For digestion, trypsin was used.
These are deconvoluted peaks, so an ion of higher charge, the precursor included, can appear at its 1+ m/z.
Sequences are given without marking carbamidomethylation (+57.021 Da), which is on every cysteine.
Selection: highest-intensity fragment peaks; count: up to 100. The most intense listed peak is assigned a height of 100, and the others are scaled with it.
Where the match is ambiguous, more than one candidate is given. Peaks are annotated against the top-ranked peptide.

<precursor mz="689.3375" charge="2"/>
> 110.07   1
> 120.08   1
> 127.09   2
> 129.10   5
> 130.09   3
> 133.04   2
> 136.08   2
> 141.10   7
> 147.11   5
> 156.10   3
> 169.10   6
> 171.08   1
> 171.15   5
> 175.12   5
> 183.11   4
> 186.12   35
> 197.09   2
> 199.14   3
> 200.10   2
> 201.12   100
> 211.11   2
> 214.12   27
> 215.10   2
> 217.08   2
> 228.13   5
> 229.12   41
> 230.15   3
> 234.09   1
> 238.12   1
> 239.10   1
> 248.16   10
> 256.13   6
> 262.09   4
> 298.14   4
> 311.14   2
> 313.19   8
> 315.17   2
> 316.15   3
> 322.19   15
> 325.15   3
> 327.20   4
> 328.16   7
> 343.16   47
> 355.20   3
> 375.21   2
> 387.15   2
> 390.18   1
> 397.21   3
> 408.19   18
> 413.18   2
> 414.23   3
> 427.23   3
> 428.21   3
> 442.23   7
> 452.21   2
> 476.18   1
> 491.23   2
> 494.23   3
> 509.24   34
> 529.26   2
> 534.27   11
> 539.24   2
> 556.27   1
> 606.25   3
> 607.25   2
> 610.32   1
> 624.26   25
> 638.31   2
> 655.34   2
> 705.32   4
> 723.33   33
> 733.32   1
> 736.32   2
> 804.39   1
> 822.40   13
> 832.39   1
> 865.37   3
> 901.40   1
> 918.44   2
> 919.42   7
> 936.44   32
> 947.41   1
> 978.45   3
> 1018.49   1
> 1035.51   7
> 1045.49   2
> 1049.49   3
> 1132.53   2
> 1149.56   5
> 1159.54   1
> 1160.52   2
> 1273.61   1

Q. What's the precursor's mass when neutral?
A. With 1.00728 as the proton mass, (m/z − 1.00728) × 2 = 1376.660 Da.

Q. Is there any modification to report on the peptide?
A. Negative.

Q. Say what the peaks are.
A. {"147.11": "y1+ +K", "248.16": "y2+ +T", "408.19": "y3+ +C", "509.24": "y4+ +T", "624.26": "y5+ +D", "723.33": "y6+ +V", "822.40": "y7+ +V", "936.44": "y8+ +N", "1035.51": "y9+ +V", "1149.56": "y10+ +N", "229.12": "b2+ +DI", "343.16": "b3+ +N", "442.23": "b4+ +V", "556.27": "b5+ +N", "655.34": "b6+ +V", "129.10": "y1-H2O+", "130.09": "y1-NH3+", "230.15": "y2-H2O+", "390.18": "y3-H2O+", "491.23": "y4-H2O+", "606.25": "y5-H2O+", "705.32": "y6-H2O+", "804.39": "y7-H2O+", "918.44": "y8-H2O+", "919.42": "y8-NH3+", "1018.49": "y9-NH3+", "1132.53": "y10-NH3+", "211.11": "b2-H2O+", "325.15": "b3-H2O+", "539.24": "b5-NH3+", "638.31": "b6-NH3+", "201.12": "a2+", "315.17": "a3+", "414.23": "a4+", "171.15": "int. VV-CO", "186.12": "int. NV-CO", "199.14": "int. VV", "214.12": "int. NV", "215.10": "int. VD", "217.08": "int. DT", "228.13": "int. IN", "234.09": "int. TC-CO", "262.09": "int. TC", "298.14": "int. VDT-H2O", "313.19": "int. VNV", "316.15": "int. VDT", "327.20": "int. INV", "328.16": "int. NVN", "427.23": "int. NVNV", "428.21": "int. NVVD", "476.18": "int. VDTC", "133.04": "imm(C(cam))"}

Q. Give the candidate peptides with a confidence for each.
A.
#1 DINVNVVDTCTK [99%]

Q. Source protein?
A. DnaJ homolog l(2)tid, mitochondrial (LOC126911011, A0A9R0DRU7, Spodoptera frugiperda), residues 222 to 233 (other genes whose proteins hold it: 1).

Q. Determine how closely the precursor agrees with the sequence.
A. The calculated m/z comes out at 689.3376, for an error of -0.1 ppm.

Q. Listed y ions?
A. y1, y2, y3, y4, y5, y6, y7, y8, y9 and y10.